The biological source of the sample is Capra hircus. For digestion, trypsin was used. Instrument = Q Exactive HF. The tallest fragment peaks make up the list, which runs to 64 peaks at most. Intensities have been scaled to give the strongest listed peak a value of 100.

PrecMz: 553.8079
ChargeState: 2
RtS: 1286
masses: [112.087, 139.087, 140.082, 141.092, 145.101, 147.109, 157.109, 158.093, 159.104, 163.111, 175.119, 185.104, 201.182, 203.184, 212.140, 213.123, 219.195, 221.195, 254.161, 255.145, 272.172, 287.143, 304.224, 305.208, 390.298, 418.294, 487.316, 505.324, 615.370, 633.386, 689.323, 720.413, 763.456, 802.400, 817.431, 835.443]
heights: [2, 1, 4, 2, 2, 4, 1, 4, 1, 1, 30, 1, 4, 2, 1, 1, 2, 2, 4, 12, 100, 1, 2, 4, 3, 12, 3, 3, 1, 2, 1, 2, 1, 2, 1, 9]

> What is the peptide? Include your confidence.
1. (itraq8)-LSQSDPR (prob. 99%)

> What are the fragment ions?
ion	m/z
y(2)	272.172
y(1)	175.119
b(1)	418.294
y(2)-NH3	255.145
b(5)	835.443
y(2)-H2O	254.161
y(1)-NH3	158.093
b(2)	505.324
a(1)	390.298
b(2)-H2O	487.316
imm. R-NH3	112.087
b(4)	720.413
b(3)	633.386
b(3)-H2O	615.370
y(6)	689.323
y(1)-H2O	157.109
b(5)-H2O	817.431